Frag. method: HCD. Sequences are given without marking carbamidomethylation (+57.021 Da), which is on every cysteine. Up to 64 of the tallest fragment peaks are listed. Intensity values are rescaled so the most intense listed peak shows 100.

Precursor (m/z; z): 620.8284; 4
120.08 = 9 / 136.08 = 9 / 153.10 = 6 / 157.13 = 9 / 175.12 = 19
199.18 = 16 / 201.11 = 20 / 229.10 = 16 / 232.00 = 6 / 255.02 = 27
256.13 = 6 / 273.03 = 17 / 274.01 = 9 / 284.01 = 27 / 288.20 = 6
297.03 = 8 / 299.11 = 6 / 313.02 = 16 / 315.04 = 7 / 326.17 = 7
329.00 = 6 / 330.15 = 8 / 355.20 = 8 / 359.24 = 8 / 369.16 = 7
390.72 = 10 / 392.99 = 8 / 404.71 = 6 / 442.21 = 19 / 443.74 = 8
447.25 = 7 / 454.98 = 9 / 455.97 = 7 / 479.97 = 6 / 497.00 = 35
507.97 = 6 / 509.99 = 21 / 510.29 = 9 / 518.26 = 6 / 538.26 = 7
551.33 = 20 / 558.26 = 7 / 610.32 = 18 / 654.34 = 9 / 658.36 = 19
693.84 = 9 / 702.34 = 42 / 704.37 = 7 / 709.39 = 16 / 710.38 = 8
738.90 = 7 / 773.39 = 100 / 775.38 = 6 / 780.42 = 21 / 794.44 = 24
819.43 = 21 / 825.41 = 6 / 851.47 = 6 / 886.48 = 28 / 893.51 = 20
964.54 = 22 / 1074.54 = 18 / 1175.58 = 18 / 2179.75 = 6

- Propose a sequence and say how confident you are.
  IAPEVVGQVAIPMTGMIN[Deamidated]GNQAIR
How sure: 99%
Also possible: none

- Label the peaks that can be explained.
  {"773.39": "y7", "702.34": "y13^2", "886.48": "y8", "794.44": "b8", "964.54": "b10", "893.51": "b9", "658.36": "y6", "175.12": "y1", "1074.54": "y10", "610.32": "internal PEVVGQ", "1175.58": "y11", "510.29": "b5", "157.13": "a2", "693.84": "y13-17^2", "443.74": "y8^2", "330.15": "internal PMT", "359.24": "y3", "326.17": "internal PEV", "288.20": "y2"}

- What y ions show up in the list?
  y1, y2, y3, y6, y7, y8, y10, y11 and y13.

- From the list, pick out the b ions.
  b5, b8, b9 and b10.

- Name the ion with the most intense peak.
  That's y7 at m/z 773.39, in other words the last 7 residues (NGNQAIR), charge 1+.

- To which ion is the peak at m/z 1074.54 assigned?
  You are looking at y10 at m/z 1074.54, which corresponds to the last 10 residues (GMINGNQAIR), charge 1+.